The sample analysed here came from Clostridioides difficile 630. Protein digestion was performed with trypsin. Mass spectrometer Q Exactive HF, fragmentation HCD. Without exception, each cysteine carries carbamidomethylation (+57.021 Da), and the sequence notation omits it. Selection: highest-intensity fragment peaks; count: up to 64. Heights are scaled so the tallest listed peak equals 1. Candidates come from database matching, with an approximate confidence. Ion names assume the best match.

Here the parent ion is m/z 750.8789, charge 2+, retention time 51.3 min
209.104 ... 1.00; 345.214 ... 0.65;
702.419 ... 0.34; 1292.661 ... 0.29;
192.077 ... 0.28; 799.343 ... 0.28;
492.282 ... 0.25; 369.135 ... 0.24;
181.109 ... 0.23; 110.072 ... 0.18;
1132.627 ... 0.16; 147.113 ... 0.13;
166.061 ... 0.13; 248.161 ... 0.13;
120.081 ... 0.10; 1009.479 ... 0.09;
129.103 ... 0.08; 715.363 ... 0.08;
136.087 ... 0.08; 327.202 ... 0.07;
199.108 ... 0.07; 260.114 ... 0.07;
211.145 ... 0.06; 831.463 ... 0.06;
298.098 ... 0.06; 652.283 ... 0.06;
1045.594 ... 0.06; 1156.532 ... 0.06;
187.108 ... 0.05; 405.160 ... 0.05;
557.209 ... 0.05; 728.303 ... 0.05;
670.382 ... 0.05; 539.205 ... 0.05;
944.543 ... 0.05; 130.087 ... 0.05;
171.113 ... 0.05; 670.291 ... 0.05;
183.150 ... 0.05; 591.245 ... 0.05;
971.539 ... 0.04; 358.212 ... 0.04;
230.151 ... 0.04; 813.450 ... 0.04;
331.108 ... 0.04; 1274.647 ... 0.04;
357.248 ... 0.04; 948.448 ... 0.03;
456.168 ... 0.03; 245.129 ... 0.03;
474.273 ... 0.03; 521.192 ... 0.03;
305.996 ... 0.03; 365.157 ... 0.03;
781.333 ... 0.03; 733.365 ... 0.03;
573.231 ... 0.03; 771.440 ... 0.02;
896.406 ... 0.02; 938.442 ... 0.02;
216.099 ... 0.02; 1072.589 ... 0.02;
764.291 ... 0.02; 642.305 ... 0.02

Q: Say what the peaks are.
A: {"147.113": "y1 +K", "248.161": "y2 +T", "345.214": "y3 +P", "492.282": "y4 +F", "702.419": "y6 +PI", "831.463": "y7 +E", "944.543": "y8 +L", "1045.594": "y9 +T", "1132.627": "y10 +S", "1292.661": "y11 +C", "715.363": "y12^2 +H", "209.104": "b2 +AH", "369.135": "b3 +C", "456.168": "b4 +S", "557.209": "b5 +T", "799.343": "b7 +LE", "1009.479": "b9 +PI", "129.103": "y1-18", "130.087": "y1-17", "230.151": "y2-18", "327.202": "y3-18", "474.273": "y4-18", "813.450": "y7-18", "1274.647": "y11-18", "539.205": "b5-18", "652.283": "b6-18", "781.333": "b7-18", "181.109": "a2", "171.113": "internal PT-28", "183.150": "internal PI-28", "199.108": "internal PT", "211.145": "internal PI", "245.129": "internal FP", "298.098": "internal HC", "358.212": "internal PIF", "110.072": "imm H", "120.081": "imm F"}

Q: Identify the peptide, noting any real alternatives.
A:
1) AHCSTLEPIFPTK (near certain, 99%)

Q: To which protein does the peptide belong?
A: Phosphoribosylformylglycinamidine synthase (purL, Q18CW3), residues 964 to 976.